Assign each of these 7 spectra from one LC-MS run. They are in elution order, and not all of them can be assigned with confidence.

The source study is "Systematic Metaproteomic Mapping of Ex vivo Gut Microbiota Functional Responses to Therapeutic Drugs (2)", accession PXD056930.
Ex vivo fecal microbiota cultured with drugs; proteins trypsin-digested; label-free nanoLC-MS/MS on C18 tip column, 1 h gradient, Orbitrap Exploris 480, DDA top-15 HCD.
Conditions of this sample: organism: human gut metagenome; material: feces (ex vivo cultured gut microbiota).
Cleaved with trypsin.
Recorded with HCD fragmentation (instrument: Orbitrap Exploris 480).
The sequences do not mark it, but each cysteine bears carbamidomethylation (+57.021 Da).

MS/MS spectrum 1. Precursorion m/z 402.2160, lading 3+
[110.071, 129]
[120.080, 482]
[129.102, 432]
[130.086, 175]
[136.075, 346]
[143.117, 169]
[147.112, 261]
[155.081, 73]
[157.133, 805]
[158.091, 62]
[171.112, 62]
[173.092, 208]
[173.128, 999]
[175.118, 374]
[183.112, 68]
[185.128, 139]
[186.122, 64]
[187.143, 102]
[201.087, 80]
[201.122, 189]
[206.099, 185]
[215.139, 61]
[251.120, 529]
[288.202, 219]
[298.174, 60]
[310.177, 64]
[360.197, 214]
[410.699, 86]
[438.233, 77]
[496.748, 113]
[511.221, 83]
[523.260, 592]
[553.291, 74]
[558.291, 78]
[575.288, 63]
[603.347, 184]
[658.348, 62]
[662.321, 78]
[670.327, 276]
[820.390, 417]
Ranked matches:
1. AISIGTSHGAYK | confident, 99%
Error: +1.1 ppm | Observed mass: 1203.626 Da | Specificity: one end was not made by the enzyme
Explained peaks:
110.07  imm H
129.10  y1-H2O
130.09  y1-NH3
136.08  imm Y
147.11  y1
157.13  a2
185.13  b2
310.18  y2
410.70  y8(2+)
438.23  y4
558.29  y11-H2O(2+)
575.29  y5
662.32  y6
820.39  y8

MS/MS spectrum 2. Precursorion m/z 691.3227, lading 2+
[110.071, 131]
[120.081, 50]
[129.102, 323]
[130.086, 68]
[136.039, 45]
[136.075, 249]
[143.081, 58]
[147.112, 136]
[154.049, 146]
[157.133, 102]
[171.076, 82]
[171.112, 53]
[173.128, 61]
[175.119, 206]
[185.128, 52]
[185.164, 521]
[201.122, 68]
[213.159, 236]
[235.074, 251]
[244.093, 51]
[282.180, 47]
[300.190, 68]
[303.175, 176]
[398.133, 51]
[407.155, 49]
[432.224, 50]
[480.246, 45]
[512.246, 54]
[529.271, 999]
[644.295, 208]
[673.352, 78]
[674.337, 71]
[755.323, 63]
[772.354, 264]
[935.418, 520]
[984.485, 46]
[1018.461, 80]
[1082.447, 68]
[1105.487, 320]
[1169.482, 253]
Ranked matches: unknown
Observed mass: 1380.631 Da

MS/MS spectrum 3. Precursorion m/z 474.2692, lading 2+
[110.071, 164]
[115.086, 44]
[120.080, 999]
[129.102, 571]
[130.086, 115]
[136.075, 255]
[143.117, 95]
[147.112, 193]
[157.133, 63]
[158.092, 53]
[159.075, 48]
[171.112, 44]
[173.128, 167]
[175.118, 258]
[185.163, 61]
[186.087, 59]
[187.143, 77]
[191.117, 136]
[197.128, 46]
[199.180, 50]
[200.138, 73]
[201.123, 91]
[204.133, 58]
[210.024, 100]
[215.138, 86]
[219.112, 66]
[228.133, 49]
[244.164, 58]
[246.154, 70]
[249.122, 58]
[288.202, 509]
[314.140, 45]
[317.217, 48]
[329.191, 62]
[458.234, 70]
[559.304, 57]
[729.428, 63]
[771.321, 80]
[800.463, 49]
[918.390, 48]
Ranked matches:
1. FANAQVLGK | fairly confident, 85%
Error: +0.2 ppm | Observed mass: 946.524 Da | Specificity: one end was not made by the enzyme
Explained peaks:
120.08  imm F
129.10  y1-H2O
130.09  y1-NH3
147.11  y1
191.12  a2
204.13  y2
219.11  b2
317.22  y3
729.43  y7
800.46  y8

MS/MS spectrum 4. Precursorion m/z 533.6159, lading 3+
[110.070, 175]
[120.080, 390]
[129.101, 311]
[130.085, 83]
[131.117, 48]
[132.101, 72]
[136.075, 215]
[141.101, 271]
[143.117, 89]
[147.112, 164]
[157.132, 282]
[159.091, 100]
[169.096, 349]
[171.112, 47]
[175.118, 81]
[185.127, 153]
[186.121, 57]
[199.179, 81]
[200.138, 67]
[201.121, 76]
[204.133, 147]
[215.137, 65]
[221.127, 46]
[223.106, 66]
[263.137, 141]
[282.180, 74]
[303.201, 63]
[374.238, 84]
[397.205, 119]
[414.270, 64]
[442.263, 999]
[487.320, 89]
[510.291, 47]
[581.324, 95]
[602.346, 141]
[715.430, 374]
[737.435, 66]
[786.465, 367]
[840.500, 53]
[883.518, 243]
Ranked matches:
1. ICGVCTGIHALAAVR selected as M+1 | doubtful, 35%
Observed mass: 1597.826 Da (M+1 peak)
Explained peaks:
110.07  imm H
175.12  y1
737.44  y7

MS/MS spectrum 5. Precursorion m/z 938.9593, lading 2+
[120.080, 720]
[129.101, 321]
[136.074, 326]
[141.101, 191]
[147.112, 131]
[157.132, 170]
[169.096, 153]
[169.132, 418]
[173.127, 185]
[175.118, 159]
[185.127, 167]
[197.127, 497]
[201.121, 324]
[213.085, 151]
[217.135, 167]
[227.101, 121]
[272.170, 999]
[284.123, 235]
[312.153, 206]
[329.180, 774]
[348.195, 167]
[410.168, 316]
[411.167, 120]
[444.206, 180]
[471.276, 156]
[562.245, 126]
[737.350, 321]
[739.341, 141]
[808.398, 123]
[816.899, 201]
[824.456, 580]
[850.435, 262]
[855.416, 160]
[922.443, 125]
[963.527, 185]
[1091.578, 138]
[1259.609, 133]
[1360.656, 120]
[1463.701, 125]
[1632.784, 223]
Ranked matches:
1. LMPADEQ[+0.9840]QLLFENTAR | doubtful, 30%
Observed mass: 1875.904 Da
Explained peaks:
120.08  imm F
175.12  y1
217.14  a2
284.12  internal PAD
737.35  y6
808.40  y14-NH3(2+)
816.90  y14(2+)
850.44  y7
963.53  y8
1091.58  y9
1632.78  y14

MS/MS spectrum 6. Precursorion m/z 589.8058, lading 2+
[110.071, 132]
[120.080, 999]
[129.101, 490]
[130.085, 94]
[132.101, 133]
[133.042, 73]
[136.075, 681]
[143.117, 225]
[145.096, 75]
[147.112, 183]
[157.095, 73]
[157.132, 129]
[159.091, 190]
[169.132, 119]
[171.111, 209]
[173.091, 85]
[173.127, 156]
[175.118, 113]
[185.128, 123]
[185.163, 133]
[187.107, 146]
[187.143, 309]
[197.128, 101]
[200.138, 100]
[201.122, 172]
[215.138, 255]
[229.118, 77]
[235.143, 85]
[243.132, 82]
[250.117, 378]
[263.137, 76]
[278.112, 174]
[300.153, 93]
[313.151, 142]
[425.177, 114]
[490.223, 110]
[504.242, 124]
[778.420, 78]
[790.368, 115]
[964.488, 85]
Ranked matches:
1. TLLEFAPEMK | doubtful, 25%
2. TLELM[+15.9949]EEVAK | doubtful, 15%
More than one sequence is compatible with the scan.
Observed mass: 1177.597 Da
Explained peaks for the first candidate:
120.08  imm F
129.10  y1-H2O
130.09  y1-NH3
147.11  y1
187.14  a2
197.13  b2-H2O
215.14  b2
504.24  y4
964.49  y8

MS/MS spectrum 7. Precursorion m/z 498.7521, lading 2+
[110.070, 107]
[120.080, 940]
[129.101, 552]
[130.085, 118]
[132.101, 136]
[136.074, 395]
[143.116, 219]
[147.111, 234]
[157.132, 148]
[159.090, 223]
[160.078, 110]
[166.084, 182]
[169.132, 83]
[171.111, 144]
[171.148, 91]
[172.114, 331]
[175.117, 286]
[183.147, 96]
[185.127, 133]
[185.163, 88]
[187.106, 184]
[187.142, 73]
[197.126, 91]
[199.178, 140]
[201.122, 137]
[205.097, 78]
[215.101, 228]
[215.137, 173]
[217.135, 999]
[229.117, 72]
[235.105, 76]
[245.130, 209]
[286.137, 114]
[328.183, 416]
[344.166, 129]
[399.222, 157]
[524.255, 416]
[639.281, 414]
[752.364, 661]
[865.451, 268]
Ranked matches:
1. MLIDYWR | confident, 99%
Error: -0.2 ppm | Observed mass: 995.490 Da
Explained peaks:
136.07  imm Y
159.09  imm W
175.12  y1
201.12  internal ID-CO
217.14  a2
229.12  internal ID
245.13  b2
344.17  y2-NH3
524.26  y3
639.28  y4
752.36  y5
865.45  y6